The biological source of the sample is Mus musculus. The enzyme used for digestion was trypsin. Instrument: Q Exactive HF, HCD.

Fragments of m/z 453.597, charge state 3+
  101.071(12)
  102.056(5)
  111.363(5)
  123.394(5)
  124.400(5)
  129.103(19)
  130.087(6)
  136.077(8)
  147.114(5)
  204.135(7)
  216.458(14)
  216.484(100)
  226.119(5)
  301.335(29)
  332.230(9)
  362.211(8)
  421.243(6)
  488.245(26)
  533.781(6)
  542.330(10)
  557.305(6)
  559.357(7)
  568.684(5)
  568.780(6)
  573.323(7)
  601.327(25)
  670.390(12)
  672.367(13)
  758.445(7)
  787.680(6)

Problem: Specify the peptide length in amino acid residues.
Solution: The peptide has 12 residues.

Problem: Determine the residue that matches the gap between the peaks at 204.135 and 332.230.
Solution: For a gap of 128.095, the match is lysine (K), with residue mass 128.095.

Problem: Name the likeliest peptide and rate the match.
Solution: ERTTIAQQVKGK (0.99)

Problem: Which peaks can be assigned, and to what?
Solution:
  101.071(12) [immonium Q]
  102.056(5) [a1]
  111.363(5) [?]
  123.394(5) [?]
  124.400(5) [?]
  129.103(19) [y1-H2O]
  130.087(6) [y1-NH3]
  136.077(8) [?]
  147.114(5) [y1]
  204.135(7) [y2]
  216.458(14) [?]
  216.484(100) [?]
  226.119(5) [?]
  301.335(29) [?]
  332.230(9) [y3]
  362.211(8) [?]
  421.243(6) [?]
  488.245(26) [b4]
  533.781(6) [?]
  542.330(10) [y5-NH3]
  557.305(6) [?]
  559.357(7) [y5]
  568.684(5) [?]
  568.780(6) [?]
  573.323(7) [?]
  601.327(25) [b5]
  670.390(12) [y6-NH3]
  672.367(13) [b6]
  758.445(7) [y7]
  787.680(6) [?]

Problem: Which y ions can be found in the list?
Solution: y1, y2, y3, y5 and y7.

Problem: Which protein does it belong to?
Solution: Vesicle-fusing ATPase (Nsf, P46460), residues 690 to 701.

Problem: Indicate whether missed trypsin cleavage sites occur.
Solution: It contains 2, located after R2 and K10.